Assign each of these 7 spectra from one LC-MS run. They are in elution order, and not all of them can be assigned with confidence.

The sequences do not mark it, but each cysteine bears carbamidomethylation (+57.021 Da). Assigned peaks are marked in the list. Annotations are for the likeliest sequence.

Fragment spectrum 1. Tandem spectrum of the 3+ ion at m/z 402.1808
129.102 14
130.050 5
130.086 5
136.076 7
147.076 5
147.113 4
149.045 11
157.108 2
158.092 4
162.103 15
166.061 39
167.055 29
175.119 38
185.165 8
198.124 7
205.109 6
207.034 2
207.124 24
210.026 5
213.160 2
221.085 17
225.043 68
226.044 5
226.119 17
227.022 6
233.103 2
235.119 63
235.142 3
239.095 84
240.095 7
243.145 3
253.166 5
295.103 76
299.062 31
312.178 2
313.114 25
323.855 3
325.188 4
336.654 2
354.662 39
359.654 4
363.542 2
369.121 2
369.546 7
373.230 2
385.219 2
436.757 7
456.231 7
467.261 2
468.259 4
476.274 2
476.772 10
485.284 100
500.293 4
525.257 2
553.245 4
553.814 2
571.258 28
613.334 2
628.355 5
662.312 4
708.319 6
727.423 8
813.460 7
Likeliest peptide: none found

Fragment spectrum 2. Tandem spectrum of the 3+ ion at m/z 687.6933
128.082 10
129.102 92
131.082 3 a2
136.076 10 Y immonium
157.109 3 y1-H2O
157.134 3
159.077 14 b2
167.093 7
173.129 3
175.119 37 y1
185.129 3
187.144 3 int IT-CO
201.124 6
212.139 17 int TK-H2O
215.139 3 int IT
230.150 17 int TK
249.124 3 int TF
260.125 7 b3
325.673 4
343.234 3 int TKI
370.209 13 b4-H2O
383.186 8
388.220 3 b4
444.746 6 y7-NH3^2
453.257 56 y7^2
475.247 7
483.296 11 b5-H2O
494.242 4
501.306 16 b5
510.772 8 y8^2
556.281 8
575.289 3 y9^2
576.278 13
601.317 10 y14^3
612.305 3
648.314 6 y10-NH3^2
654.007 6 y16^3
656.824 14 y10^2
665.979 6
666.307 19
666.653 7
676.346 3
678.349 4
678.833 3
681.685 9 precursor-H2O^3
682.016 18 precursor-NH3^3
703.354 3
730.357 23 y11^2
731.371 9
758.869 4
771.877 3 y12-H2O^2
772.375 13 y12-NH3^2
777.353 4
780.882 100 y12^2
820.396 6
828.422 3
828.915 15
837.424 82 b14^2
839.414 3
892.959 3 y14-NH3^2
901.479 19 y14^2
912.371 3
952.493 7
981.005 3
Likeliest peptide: TGTKITFYEDKNFQGRR (confidence 99%)
PTMs: none
From protein: Gamma-crystallin S (CRYGS, P22914)

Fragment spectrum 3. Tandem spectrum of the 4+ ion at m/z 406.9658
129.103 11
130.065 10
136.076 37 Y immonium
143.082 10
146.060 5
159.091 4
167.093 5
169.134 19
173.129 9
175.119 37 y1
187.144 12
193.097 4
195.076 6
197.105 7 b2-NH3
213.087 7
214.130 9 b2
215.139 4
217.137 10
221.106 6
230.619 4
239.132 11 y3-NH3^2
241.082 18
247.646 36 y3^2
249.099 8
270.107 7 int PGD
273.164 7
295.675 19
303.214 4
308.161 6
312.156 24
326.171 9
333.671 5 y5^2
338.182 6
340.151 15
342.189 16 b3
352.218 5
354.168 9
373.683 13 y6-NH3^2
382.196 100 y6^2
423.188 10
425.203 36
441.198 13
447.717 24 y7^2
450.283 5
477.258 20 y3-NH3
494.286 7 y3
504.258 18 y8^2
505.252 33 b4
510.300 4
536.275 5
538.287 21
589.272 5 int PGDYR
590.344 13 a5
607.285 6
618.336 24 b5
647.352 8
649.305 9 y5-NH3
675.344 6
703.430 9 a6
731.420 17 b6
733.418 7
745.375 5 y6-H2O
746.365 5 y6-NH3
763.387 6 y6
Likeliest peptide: GRQYLLMPGDYRR (confidence 99%)
PTMs: none
From protein: Gamma-crystallin D (CRYGD, P07320)

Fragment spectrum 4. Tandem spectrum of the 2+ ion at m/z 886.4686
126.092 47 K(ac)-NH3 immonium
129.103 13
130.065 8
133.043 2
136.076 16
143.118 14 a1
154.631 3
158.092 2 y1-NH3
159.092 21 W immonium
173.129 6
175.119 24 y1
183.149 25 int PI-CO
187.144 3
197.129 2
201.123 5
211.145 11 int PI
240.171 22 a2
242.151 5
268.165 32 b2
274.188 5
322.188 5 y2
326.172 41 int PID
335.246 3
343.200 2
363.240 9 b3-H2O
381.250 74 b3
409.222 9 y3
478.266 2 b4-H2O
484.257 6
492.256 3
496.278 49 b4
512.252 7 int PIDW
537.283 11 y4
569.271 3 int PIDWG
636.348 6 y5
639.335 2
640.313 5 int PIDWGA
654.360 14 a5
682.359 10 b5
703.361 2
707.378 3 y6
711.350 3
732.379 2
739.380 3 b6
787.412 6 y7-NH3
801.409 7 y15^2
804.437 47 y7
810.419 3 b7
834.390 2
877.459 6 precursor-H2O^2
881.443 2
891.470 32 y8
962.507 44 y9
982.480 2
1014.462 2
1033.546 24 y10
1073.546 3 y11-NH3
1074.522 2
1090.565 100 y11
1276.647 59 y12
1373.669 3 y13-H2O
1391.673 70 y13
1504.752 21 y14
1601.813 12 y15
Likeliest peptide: K(+42.01)PIDWGAASPAVQSFR (confidence 99%)
PTMs: acetylation on K1
From protein: Gamma-crystallin S (CRYGS, P22914)

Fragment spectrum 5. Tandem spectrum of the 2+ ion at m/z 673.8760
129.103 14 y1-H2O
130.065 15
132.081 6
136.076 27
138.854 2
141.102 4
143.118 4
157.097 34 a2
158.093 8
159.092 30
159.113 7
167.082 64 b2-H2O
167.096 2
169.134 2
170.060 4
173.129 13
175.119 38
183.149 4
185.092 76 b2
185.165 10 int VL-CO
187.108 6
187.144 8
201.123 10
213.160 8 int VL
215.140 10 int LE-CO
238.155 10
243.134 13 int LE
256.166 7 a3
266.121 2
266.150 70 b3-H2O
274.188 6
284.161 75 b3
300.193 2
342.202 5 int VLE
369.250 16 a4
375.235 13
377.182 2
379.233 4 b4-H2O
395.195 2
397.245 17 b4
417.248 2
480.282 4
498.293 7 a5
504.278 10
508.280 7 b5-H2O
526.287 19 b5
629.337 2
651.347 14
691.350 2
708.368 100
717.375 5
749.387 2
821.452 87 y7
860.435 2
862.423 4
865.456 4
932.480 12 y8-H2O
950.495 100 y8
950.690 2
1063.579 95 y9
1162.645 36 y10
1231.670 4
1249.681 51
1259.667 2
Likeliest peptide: SPVLEKSSM(+15.99)PKK (confidence 75%); alternatively PSVLEKSSM(+15.99)PKK (confidence 15%)
Two adjacent residues could be the other way round.

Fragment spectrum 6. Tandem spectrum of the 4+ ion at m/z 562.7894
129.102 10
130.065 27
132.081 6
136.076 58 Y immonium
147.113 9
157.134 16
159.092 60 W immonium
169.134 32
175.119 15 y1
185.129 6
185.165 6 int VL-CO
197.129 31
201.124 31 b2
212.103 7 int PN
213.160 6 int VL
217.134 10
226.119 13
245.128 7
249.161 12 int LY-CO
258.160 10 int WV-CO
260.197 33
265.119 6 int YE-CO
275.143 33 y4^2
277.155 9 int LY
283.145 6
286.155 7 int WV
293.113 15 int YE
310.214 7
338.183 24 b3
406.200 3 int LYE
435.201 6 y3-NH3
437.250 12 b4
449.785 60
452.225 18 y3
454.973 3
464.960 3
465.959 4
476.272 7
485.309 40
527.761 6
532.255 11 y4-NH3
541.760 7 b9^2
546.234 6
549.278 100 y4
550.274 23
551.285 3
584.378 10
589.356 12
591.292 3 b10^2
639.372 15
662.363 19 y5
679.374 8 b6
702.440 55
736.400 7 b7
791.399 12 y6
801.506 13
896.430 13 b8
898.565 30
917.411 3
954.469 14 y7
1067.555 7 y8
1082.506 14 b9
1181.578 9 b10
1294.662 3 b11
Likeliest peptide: SLHVLEGCWVLYELPNYR (confidence 99%)
PTMs: only the fixed ones
From protein: Gamma-crystallin C (CRYGC, P07315)

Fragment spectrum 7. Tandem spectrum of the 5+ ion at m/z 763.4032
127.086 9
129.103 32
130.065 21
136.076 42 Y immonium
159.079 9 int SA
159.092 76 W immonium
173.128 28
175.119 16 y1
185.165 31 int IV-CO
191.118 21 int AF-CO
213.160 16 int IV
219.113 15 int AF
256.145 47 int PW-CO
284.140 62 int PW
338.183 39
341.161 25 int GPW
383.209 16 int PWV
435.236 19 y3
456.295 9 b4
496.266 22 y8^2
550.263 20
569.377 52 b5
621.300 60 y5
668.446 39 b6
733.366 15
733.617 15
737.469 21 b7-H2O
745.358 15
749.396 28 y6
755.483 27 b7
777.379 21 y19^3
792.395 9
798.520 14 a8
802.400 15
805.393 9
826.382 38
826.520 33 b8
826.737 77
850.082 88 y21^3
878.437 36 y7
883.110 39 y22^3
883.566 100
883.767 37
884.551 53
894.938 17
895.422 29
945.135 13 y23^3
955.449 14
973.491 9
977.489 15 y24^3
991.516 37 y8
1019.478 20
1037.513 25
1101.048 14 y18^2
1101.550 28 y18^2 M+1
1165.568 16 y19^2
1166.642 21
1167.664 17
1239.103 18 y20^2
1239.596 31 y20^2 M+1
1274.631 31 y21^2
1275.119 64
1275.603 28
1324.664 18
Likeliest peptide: VRSIIVSAGPWVAFEQSNFRGEMFILEKGEYPR (confidence 99%)
PTMs: none
From protein: Beta-crystallin B1 (CRYBB1, P53674)

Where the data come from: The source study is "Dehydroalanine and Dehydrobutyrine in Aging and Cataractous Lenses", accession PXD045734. The sample was prepared from Homo sapiens. Lens regions homogenized and split into water-soluble, urea-soluble and urea-insoluble fractions; reduced, alkylated, trypsin-digested, STAGE-tip cleaned; nanoLC C18 90-min gradient, Q Exactive Plus, data-dependent HCD MS/MS. Enzyme used for proteolysis: trypsin. How were the ions fragmented? By HCD.